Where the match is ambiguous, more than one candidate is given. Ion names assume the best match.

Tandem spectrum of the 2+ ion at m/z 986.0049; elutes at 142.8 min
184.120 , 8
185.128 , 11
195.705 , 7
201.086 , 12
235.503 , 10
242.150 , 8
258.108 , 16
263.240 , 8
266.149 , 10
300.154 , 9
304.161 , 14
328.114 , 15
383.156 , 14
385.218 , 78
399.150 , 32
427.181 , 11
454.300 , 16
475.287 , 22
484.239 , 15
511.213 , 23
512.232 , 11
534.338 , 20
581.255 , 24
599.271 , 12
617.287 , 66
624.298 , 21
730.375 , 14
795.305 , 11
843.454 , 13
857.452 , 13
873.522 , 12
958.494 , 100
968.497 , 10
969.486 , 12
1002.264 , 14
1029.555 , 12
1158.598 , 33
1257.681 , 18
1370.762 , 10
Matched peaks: y2 304.161 | y5 617.287 | y6 730.375 | y7 843.454 | y9 1029.555 | y10 1158.598 | y12 1370.762
Likeliest peptide: LEDNELVESVLIPSEER 0.90
Modifications: none
Chemical formula: C84H139N21O33
Precursor error: +5.5 ppm
Matched intensity: 21%
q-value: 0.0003
Precursor neutral mass: 1969.995 Da
Order not fixed by the main ion series: L1-E5, L6-V7, S9-V10, P13-E15, E16-R17

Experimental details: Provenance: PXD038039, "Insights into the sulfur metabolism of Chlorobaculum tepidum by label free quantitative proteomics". Taxon: Chlorobaculum tepidum TLS. Sample conditions: material: whole cell lysate; time: 20 hours post incubation. Protein digestion was performed with trypsin. Tandem mass spectra were obtained by HCD.